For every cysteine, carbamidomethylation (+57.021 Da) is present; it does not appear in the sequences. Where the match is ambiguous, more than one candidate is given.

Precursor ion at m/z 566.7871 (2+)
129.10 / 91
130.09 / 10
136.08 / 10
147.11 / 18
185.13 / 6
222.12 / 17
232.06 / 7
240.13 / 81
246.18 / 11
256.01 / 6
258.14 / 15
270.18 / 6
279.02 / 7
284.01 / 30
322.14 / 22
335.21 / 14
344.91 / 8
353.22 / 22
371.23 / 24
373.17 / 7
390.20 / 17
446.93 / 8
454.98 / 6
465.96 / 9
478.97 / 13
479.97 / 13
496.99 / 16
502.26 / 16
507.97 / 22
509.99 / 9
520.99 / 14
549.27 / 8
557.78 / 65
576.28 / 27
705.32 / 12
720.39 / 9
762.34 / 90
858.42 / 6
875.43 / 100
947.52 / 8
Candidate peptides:
1. EKLGEWNEK | almost certain, 99%
Mods: none
Molecular formula: C50H77N13O17
Precursor mass error: +3.2 ppm
Share of listed intensity explained: 68%
Cleavages seen: 7 of 8
Fragment assignments:
129.10 y1-H2O+
130.09 y1-NH3+
147.11 y1+
240.13 b2-H2O+
258.14 b2+
353.22 b3-H2O+
371.23 b3+
373.17 y3-NH3+
390.20 y3+
502.26 y8++
557.78 precursor-H2O++
576.28 y4+
705.32 y5+
762.34 y6+
875.43 y7+

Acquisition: Sample origin: Homo sapiens. Fragmentation | HCD.